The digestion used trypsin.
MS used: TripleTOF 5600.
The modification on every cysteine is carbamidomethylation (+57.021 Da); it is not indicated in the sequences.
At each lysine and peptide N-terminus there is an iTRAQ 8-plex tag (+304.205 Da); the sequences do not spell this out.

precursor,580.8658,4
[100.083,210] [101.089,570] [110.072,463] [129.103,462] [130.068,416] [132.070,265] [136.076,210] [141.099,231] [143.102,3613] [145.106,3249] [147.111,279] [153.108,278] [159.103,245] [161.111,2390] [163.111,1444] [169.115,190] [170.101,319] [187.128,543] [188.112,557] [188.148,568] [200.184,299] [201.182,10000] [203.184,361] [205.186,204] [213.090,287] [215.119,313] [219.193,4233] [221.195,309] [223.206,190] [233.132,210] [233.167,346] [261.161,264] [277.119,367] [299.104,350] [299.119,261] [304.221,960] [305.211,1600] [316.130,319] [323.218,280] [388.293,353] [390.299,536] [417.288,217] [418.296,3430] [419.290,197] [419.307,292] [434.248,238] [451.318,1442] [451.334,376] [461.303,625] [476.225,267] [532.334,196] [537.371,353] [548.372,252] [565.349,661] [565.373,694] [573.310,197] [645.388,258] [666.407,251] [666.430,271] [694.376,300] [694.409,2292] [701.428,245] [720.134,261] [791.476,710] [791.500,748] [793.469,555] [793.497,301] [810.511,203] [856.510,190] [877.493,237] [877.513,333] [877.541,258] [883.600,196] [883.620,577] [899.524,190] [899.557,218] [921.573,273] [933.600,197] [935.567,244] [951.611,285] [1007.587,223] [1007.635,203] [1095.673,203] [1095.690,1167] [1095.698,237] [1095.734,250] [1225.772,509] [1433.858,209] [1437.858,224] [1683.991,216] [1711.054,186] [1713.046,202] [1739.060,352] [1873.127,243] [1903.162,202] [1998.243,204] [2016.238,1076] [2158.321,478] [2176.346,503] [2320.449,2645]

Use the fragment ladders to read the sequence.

The precursor appears at m/z 580.8658 with charge 4+; its neutral mass is 2319.434 Da.

y ions in order from the C-terminus, measured from water plus a proton (19.018):
y1 451.318: +432.300 = K(+304.21)
y2 883.620: +432.302 = K(+304.21)
y4 1095.698: +212.078 = possibly D + P (order not shown)
y? 1903.162: +807.464 = a stretch that the mass alone does not identify
Last y ion to whole peptide (MH+): 417.28 = L/I with the terminal +304.21

Take a proton (1.007) as the start and read the b series from the N-terminus:
b1 418.296: +417.289 = L/I with the terminal +304.21
b2 565.373: +147.077 = F
b3 694.409: +129.036 = E
b4 793.469: +99.060 = V
b5 1225.772: +432.303 = K(+304.21)
b7 1437.858: +212.086 = possibly D + P (order not shown)
Between the last b ion and the whole peptide (MH+ - H2O): 864.57 = a stretch that the mass alone does not identify

Reading, N- to C-terminus: LFEVK[212.086]KK (unresolved stretches are given as masses). Each L may be isoleucine.

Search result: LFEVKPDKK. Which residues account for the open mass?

Gap 212.086 -> PD (212.080)
Its calculated mass is 2319.460 Da, and the precursor gives 2319.434.

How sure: very high, 99%
Assignments:
- y1+, 451.318
- y2+, 883.620
- y4+, 1095.698
- y8+, 1903.162
- b1+, 418.296
- b2+, 565.373
- b3+, 694.409
- b4+, 793.469
- b5+, 1225.772
- b7+, 1437.858
- b8++, 935.567
- y7-NH3+, 1739.060
- a1+, 390.299
- a2+, 537.371
- a3+, 666.407
- whole tag, 305.211